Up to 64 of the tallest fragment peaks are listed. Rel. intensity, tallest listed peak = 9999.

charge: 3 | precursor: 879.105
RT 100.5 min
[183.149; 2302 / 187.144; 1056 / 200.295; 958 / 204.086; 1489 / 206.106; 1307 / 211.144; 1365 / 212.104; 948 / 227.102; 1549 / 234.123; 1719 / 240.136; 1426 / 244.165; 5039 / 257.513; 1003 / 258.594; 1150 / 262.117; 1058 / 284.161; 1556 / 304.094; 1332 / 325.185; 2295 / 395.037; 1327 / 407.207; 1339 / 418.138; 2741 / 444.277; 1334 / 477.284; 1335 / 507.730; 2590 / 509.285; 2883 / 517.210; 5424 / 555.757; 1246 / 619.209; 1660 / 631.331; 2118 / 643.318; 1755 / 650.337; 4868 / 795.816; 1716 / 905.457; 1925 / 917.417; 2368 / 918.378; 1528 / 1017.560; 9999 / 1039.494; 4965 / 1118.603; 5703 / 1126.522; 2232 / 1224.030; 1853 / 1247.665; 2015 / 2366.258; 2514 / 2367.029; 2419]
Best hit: C[+71.0371]ENVATLDPINFETPEAYISLPK - 0.90
Mods: propionamide on C1; Formula: C118H183N27O39S; Bond coverage: 9 of 22; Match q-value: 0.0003; Protein match: Neurexin-3 (NRXN3, Q9Y4C0); Location: 440-462; Order not shown by the fragments: C1-E2, A5-D8, P9-F12, P15-I19, S20-L21, P22-K23
Fragment ions: 1017.560 [y9], 1118.603 [y10], 517.210 [b4], 244.165 [y2], 509.285 [y9++], 418.138 [b3], 917.417 [b8], 325.185 [PIN internal], 1247.665 [y11], 444.277 [y4], 304.094 [b2]

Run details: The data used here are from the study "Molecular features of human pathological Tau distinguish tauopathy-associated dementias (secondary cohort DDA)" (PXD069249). The biological source of the sample is Homo sapiens. Conditions of this sample: material: brain tissue, Brodmann area 39; extract: sarkosyl-insoluble fraction; clinical group: progressive supranuclear palsy. Peptides were produced with trypsin as the protease. Spectra were acquired by HCD fragmentation; the instrument was Q Exactive HF.